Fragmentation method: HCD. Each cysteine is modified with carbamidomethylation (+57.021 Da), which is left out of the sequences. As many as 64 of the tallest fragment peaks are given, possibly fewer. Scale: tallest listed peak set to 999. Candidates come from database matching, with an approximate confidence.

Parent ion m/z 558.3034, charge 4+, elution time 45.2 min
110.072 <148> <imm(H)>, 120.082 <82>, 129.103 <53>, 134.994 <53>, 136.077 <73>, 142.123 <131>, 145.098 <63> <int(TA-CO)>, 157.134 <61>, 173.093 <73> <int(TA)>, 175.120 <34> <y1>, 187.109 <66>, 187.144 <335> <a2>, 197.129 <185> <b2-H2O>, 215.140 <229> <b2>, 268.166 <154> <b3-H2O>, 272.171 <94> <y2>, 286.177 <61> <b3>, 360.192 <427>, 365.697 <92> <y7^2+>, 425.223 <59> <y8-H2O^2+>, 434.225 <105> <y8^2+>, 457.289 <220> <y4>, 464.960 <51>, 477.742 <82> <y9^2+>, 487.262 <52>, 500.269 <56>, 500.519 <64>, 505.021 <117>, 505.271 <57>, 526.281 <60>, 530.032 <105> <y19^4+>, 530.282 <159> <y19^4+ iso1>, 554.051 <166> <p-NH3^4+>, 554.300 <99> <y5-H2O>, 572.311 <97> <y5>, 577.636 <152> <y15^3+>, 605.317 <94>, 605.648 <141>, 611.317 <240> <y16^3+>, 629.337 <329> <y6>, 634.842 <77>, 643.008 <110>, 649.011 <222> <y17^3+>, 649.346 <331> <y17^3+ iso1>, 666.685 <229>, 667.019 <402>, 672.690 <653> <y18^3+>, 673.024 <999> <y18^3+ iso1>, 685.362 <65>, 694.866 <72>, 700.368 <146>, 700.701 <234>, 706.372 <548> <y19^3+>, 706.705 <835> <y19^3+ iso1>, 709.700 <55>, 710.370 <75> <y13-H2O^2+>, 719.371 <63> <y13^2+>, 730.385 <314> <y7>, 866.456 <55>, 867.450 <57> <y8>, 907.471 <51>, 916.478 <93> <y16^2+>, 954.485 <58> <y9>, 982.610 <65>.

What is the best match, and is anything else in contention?
ITALTHRPWSLSHTGDGKPR
Estimated probability: 99%
Other contenders: none found